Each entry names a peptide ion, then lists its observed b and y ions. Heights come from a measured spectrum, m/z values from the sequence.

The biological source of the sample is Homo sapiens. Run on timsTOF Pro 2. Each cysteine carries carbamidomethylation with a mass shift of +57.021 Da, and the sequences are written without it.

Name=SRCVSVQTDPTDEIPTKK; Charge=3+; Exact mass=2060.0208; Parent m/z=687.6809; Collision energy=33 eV
Product m/z,Relative (%),assignment
244.14,13.3,b2
376.26,35.6,y3
409.20,43.8,b7++
459.73,42.0,b8++
473.31,48.3,y4
503.24,13.6,b4
514.78,100.0,y9++
517.24,38.1,b9++
572.30,31.4,y10++
586.39,22.7,y5
590.27,51.7,b5
622.82,38.7,y11++
686.85,28.4,y12++
689.34,43.2,b6
715.43,25.7,y6
738.33,31.1,b13++
794.87,30.5,b14++
817.40,34.1,b7
830.46,29.0,y7
918.45,21.1,b8
931.51,26.3,y8
957.96,36.3,b17++
1028.56,71.0,y9
1033.47,37.2,b9
1143.59,3.0,y10
1244.64,23.3,y11
1372.70,15.7,y12
1475.64,19.3,b13

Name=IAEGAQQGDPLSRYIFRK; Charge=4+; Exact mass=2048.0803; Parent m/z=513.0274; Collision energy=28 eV
Product m/z,Relative (%),assignment
314.17,19.3,b3
442.23,16.6,b5
450.28,18.2,y3
485.29,21.0,y7++
541.83,3.6,y8++
570.29,22.7,b6
590.35,100.0,y9++
647.87,47.8,y10++
676.38,53.0,y11++
726.43,24.3,y5
740.41,19.9,y12++
804.44,27.1,y13++
868.47,12.7,y15++

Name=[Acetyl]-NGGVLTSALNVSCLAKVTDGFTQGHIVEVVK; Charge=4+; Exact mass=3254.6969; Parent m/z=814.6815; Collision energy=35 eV
Product m/z,Relative (%),assignment
671.34,6.8,b7
714.88,15.9,y13++
814.43,16.5,b16++
814.94,100.0,y15++
914.49,11.1,b18++
914.50,9.3,y17++
971.04,14.6,y18++

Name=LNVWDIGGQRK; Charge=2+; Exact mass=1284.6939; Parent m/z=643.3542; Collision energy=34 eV
Product m/z,Relative (%),assignment
228.13,33.0,b2
303.21,16.4,y2
327.20,52.7,b3
488.29,22.3,y4
513.28,39.0,b4
545.32,30.3,y5
628.31,13.4,b5
658.40,45.5,y6
741.39,13.4,b6
773.43,85.7,y7
798.41,18.2,b7
959.51,100.0,y8
1058.57,38.1,y9
1139.60,23.8,b10
1172.62,18.2,y10